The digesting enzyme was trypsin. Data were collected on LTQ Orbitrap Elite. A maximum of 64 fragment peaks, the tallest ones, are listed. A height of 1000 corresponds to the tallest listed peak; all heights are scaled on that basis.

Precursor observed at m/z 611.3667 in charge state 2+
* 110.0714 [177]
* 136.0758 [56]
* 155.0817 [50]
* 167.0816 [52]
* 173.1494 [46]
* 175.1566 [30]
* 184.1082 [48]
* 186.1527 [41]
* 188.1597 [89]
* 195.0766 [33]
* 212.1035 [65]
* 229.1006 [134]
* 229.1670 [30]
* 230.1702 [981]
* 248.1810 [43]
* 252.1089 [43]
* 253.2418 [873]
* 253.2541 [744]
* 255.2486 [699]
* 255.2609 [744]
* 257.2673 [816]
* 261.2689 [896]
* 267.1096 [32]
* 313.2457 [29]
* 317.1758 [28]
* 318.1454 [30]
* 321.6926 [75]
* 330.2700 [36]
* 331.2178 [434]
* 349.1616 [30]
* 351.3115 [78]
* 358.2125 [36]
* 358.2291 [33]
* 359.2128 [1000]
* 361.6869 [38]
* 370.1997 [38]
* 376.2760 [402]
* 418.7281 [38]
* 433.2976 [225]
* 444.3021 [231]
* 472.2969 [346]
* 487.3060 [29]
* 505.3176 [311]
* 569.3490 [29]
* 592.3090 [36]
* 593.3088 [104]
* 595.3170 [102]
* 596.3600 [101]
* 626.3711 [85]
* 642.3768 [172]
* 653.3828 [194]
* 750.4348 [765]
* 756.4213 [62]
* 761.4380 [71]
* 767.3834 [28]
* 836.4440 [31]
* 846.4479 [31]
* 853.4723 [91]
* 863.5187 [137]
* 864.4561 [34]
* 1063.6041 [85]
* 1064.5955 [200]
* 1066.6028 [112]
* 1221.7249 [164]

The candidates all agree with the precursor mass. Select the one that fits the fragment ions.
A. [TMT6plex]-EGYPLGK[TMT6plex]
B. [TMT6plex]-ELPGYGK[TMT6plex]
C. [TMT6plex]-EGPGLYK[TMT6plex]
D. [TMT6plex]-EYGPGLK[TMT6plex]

Answer: B

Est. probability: 99%
Ions assigned: y1 +K[TMT6plex] = 376.28 | y2 +G = 433.30 | y3 +Y = 596.36 | y4 +G = 653.38 | y5 +P = 750.43 | y6 +L = 863.52 | b1 +[TMT6plex]-E = 359.21 | b2 +L = 472.30 | b3 +P = 569.35 | b4 +G = 626.37 | b6 +YG = 846.45 | a1 = 331.22 | a2 = 444.30 | prec = 1221.72 | internal PGY = 318.15 | immonium Y = 136.08 | cleaved tag = 230.17